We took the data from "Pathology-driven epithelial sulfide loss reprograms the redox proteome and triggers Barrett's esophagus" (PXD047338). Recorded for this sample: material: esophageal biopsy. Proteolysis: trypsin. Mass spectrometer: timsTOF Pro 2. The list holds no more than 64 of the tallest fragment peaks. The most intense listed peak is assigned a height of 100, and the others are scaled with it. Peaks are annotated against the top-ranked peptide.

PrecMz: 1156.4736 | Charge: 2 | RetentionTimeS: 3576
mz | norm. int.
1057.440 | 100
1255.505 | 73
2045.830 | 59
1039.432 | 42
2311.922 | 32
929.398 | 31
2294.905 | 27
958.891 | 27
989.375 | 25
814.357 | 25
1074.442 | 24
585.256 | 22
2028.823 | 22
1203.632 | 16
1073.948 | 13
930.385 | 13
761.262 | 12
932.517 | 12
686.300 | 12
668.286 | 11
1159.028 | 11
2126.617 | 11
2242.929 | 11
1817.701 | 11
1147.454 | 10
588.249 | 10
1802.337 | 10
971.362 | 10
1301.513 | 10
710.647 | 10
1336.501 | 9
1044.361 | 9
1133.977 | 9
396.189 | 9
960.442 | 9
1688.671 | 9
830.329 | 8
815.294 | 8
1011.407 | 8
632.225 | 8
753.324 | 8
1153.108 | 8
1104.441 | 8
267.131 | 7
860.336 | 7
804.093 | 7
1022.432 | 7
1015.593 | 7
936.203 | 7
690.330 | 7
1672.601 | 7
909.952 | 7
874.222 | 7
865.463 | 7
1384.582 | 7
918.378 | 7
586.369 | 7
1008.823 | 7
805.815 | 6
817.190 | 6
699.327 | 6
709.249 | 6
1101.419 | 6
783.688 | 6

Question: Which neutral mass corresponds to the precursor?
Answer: 2310.933 Da = 2 × (m/z − 1.00728).

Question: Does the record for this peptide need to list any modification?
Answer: Yes, it is modified: oxidation on M11.

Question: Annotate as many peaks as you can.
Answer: 267.131 -> y_2, 753.324 -> y_6, 1011.407 -> y_8, 1255.505 -> y_10, 585.256 -> b_5, 686.300 -> b_6, 814.357 -> b_7, 929.398 -> b_8, 1057.440 -> b_9, 1301.513 -> b_11, 1688.671 -> b_14, 1817.701 -> b_15, 2045.830 -> b_17, 668.286 -> b_6-18, 1039.432 -> b_9-18, 2028.823 -> b_17-17, 1147.454 -> parent-18(2+), 632.225 -> PM(ox)EEE internal, 761.262 -> PM(ox)EEEE internal

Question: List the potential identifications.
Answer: PEETQTQDQPM(ox)EEEEVETF
P(correct): 85%
Runners-up: PEETQTQDQP(ox)MEEEEVETF (10%)

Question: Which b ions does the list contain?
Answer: b5, b6, b7, b8, b9, b11, b14, b15 and b17.

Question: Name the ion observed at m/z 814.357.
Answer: The ion observed at m/z 814.357 is b_7. It represents the first 7 residues (PEETQTQ), charge 1+.

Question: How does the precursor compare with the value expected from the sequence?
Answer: Expected m/z 1156.4734; deviation +0.2 ppm.

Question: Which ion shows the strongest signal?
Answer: m/z 1057.440, ion b_9, the first 9 residues (PEETQTQDQ), charge 1+.